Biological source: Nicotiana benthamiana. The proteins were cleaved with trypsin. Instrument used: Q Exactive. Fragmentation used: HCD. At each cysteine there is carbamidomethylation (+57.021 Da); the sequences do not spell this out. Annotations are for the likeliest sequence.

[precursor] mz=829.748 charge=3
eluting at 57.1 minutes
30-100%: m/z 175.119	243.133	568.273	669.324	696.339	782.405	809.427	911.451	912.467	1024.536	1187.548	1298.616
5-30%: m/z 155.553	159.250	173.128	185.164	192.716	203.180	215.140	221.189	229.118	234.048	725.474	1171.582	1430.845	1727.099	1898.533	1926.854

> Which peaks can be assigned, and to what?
{"175.119": "y1 +R", "568.273": "y4 +EYT", "669.324": "y5 +T", "782.405": "y6 +L", "911.451": "y7 +E", "1024.536": "y8 +L", "1171.582": "y9 +F", "1187.548": "y20(2+)", "696.339": "b6", "809.427": "b7 +I", "1298.616": "b12-H2O", "215.140": "internal LT", "243.133": "internal LE"}

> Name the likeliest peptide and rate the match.
1. LPDCPIIFASDSFLELTEYTR | 90%